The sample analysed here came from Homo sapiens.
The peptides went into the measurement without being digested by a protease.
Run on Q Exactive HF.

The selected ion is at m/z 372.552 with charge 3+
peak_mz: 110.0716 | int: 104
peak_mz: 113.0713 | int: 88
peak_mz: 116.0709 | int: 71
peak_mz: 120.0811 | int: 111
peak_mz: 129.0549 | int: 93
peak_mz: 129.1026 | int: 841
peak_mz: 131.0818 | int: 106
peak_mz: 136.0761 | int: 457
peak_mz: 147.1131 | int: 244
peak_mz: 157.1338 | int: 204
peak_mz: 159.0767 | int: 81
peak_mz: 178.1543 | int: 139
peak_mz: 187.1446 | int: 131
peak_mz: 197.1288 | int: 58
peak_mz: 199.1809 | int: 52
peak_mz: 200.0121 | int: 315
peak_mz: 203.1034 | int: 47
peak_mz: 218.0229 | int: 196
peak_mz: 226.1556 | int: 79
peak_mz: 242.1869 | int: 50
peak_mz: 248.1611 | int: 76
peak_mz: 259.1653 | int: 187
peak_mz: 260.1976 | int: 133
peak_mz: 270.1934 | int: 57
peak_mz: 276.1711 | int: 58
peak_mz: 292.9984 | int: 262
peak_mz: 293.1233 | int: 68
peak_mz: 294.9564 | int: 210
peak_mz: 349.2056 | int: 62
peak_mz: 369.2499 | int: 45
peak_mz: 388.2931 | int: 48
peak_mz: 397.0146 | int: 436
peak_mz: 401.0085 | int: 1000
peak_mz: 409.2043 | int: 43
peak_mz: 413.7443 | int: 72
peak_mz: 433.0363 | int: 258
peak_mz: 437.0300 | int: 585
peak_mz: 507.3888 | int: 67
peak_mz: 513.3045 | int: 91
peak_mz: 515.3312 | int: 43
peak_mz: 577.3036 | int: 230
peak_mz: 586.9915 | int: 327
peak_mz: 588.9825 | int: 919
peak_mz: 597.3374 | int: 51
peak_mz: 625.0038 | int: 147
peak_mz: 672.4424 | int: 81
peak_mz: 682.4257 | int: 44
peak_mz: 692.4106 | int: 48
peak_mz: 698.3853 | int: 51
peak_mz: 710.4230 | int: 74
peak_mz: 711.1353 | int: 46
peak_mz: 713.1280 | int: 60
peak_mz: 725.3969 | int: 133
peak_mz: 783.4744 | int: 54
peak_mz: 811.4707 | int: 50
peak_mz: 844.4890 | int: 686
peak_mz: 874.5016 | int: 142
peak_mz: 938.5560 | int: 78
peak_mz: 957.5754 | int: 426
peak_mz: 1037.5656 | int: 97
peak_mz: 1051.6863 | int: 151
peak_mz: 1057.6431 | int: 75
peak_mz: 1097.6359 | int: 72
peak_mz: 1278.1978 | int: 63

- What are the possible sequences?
  GTILREPTTK
Probability correct: 98%

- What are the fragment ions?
  116.0709 y2-NH3++, 129.1026 y1-H2O, 131.0818 a2, 147.1131 y1, 159.0767 b2, 248.1611 y2, 349.2056 y3, 413.7443 y7-H2O++, 844.4890 y7, 957.5754 y8

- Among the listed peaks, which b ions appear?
  b2.

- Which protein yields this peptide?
  Centromere protein F (CENPF, P49454), residues 3059 to 3068.

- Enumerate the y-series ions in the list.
  y1, y2, y3, y7 and y8.